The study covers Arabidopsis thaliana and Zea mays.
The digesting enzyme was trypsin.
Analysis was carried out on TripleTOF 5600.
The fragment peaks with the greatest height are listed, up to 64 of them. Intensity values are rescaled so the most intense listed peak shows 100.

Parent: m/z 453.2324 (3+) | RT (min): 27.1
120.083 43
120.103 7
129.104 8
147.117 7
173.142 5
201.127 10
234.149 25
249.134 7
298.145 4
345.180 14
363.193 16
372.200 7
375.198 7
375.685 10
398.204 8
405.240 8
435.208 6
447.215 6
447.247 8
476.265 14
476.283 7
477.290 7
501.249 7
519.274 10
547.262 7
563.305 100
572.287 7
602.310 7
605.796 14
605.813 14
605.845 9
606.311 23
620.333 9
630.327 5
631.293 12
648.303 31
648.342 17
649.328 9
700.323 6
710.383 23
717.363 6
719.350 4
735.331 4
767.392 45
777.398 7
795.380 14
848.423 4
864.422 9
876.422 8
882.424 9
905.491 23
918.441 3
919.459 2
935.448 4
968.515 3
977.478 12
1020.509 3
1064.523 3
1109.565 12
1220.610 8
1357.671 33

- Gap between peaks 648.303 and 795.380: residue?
  Here the gap is 147.077, a match for phenylalanine (F) with its residue mass of 147.068.

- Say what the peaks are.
  120.083 -> imm F; 129.104 -> y1-H2O; 147.117 -> y1; 201.127 -> internal SL; 234.149 -> y2; 249.134 -> b2; 345.180 -> y3-H2O; 363.193 -> y3; 372.200 -> internal TRN; 398.204 -> b6++; 405.240 -> b3; 447.215 -> parent-H2O+++; 476.265 -> y4; 501.249 -> b4-H2O; 519.274 -> b4; 547.262 -> internal RNEF; 563.305 -> y5; 605.813 -> y10++; 606.311 -> b10++; 620.333 -> a5; 630.327 -> b5-H2O; 631.293 -> b5-NH3; 648.303 -> b5; 710.383 -> y6; 767.392 -> a6; 777.398 -> b6-H2O; 795.380 -> b6; 864.422 -> b7-H2O; 882.424 -> b7; 935.448 -> y8-H2O; 977.478 -> b8-H2O; 1109.565 -> y9

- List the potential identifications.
  FTRNEFSLESK 90%; else FTRNEFSIESK 10%
Leucine and isoleucine cannot be told apart here.

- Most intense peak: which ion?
  Peak at m/z 563.305, assigned y5: the last 5 residues (SLESK), charge 1+.

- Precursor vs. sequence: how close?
  Calculated m/z: 453.2297; error: +5.9 ppm.

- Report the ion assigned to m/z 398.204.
  m/z 398.204 is b6++: the first 6 residues (FTRNEF), charge 2+.